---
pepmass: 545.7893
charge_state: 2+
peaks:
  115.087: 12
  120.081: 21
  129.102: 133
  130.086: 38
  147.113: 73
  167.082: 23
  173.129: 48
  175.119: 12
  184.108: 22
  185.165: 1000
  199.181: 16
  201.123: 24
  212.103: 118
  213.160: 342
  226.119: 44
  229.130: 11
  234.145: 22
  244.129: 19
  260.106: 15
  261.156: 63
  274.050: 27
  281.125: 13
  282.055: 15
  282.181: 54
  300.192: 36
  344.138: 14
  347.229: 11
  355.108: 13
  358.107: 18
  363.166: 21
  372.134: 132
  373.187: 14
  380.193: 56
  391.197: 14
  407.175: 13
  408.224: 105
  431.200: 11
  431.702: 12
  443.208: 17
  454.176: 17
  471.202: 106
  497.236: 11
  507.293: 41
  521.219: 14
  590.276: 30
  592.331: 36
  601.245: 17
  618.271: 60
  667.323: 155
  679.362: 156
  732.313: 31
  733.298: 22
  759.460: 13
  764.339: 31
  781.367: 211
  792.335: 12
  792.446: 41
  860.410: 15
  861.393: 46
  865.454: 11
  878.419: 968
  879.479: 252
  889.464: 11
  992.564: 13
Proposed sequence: IVPNC(cam)VFNK, 99%
Modified residues: carbamidomethylation on C5 | Chemical formula: C49H79N13O13S | Error: -0.0 ppm | Observed mass: 1089.564 Da | Residues whose order the peaks leave open: I1-V2
Fragment ions:
mz,ion
147.113,y_1
261.156,y_2
408.224,y_3
507.293,y_4
667.323,y_5
781.367,y_6
878.419,y_7
213.160,b_2
129.102,y_1-H2O
130.086,y_1-NH3
244.129,y_2-NH3
391.197,y_3-NH3
764.339,y_6-NH3
861.393,y_7-NH3
431.200,y_7-NH3^2
185.165,a_2
184.108,int(PN-CO)
212.103,int(PN)
260.106,int(C(cam)V)
372.134,int(PNC(cam))
407.175,int(C(cam)VF)
471.202,int(VPNC(cam))
521.219,int(NC(cam)VF)
618.271,int(PNC(cam)VF)
732.313,int(PNC(cam)VFN)
120.081,immonium F

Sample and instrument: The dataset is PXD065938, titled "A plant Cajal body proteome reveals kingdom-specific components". Species: Nicotiana benthamiana. The sample: material: leaf; extract: streptavidin-enriched biotinylated proteins; treatment: biotin labelling; method: Q Exactive HF, top7; pooled peak list. Digestion protease: trypsin. Fragment m/z values are singly charged equivalents where a charge could be assigned, and as recorded otherwise.